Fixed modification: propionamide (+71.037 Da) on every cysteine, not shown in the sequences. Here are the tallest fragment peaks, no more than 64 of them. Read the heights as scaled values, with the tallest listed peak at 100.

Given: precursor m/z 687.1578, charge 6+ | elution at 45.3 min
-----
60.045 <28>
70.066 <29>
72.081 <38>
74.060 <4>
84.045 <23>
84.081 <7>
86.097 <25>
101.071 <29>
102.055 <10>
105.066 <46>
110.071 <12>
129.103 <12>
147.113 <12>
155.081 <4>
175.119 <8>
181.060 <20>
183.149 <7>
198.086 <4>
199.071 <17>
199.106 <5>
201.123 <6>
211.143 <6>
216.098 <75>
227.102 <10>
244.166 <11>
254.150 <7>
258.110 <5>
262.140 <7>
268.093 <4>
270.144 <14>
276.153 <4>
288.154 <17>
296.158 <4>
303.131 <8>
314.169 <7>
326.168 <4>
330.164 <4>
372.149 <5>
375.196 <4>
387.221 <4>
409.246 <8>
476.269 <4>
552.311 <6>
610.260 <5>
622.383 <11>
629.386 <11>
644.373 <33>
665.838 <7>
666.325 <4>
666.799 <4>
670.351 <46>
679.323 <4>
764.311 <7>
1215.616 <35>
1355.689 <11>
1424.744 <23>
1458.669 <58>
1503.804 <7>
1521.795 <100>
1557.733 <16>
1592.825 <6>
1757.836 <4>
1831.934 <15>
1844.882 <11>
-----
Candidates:
- QCGLHDGLQDTSQDKQDNDVQEAPPSHTAATHPPRPR (0.60)
Assigned peaks: y1 175.119 | y5 622.383 | y10 2+ 552.311 | y13 1424.744 | y14 1521.795 | y15 1592.825 | y14-H2O 1503.804 | y17-H2O 1831.934 | b7-H2O 764.311 | a1 101.071 | immonium S 60.045 | immonium P 70.066 | immonium V 72.081 | immonium T 74.060 | immonium E-H2O 84.045 | immonium K-NH3 84.081 | immonium L/I 86.097 | immonium E 102.055 | immonium H 110.071

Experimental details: Sample source (organism): Homo sapiens. The sample: strain: SH-SY5Y; material: cell lysate tryptic digest (pooled, untreated cells); treatment: none (unconverted control digest); dose: none. enzyme=trypsin. Instrument = Q Exactive.